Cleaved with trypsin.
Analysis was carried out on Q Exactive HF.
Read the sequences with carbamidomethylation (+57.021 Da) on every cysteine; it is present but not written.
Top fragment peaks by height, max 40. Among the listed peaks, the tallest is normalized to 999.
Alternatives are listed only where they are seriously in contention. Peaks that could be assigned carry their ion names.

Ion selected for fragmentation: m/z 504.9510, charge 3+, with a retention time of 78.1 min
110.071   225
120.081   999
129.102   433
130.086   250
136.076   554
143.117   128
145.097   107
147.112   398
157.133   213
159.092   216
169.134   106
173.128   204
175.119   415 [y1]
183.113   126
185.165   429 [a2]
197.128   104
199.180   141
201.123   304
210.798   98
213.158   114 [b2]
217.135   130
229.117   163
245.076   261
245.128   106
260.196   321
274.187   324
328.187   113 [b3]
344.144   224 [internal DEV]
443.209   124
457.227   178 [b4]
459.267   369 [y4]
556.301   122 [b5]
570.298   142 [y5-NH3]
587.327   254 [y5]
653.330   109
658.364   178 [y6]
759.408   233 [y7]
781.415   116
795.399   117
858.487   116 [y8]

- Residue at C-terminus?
  R, that is, arginine.

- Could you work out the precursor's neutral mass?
  Take the m/z, subtract 1.00728, multiply what remains by 3, and you get 1511.831 Da.

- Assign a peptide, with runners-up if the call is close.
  {"VLDEVVVTAQGLNR": 0.99}